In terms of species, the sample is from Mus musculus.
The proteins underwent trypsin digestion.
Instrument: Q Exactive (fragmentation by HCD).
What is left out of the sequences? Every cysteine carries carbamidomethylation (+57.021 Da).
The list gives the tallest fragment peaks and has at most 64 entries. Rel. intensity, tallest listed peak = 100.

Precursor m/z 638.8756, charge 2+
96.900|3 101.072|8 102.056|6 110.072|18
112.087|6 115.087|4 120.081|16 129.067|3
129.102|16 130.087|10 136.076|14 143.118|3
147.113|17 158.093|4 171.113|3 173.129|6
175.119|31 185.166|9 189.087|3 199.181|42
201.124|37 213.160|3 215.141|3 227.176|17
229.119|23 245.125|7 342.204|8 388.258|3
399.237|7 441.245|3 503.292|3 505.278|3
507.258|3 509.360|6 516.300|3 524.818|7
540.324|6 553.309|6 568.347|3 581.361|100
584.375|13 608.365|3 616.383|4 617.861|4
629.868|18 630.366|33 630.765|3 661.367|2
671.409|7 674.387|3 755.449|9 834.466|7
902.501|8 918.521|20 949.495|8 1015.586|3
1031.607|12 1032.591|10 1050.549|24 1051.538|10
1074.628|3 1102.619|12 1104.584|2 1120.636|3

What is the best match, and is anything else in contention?
DILYRIQISR, firm, 99%

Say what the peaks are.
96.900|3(?) 101.072|8(imm(Q)) 102.056|6(?) 110.072|18(?)
112.087|6(imm(R-NH3)) 115.087|4(?) 120.081|16(?) 129.067|3(?)
129.102|16(?) 130.087|10(?) 136.076|14(imm(Y)) 143.118|3(?)
147.113|17(?) 158.093|4(y1-NH3) 171.113|3(?) 173.129|6(?)
175.119|31(y1) 185.166|9(?) 189.087|3(?) 199.181|42(IL-CO internal)
201.124|37(a2) 213.160|3(?) 215.141|3(?) 227.176|17(IL internal)
229.119|23(b2) 245.125|7(y2-NH3) 342.204|8(b3) 388.258|3(?)
399.237|7(?) 441.245|3(?) 503.292|3(y4) 505.278|3(?)
507.258|3(?) 509.360|6(?) 516.300|3(y8-NH3^2+) 524.818|7(y8^2+)
540.324|6(?) 553.309|6(?) 568.347|3(?) 581.361|100(y9^2+)
584.375|13(?) 608.365|3(?) 616.383|4(y5) 617.861|4(?)
629.868|18(precursor-H2O^2+) 630.366|33(precursor-NH3^2+) 630.765|3(?) 661.367|2(b5)
671.409|7(?) 674.387|3(?) 755.449|9(y6-NH3) 834.466|7(?)
902.501|8(b7) 918.521|20(y7-NH3) 949.495|8(?) 1015.586|3(b8)
1031.607|12(y8-NH3) 1032.591|10(?) 1050.549|24(?) 1051.538|10(?)
1074.628|3(a9) 1102.619|12(b9) 1104.584|2(?) 1120.636|3(?)

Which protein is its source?
Acyl-coenzyme A synthetase ACSM1, mitochondrial (Acsm1, Q91VA0), residues 145 to 154.

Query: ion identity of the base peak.
m/z 581.361 = y9^2+; the last 9 residues (ILYRIQISR), charge 2+.

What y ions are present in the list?
y1, y4, y5, y8 and y9.

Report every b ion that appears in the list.
b2, b3, b5, b7, b8 and b9.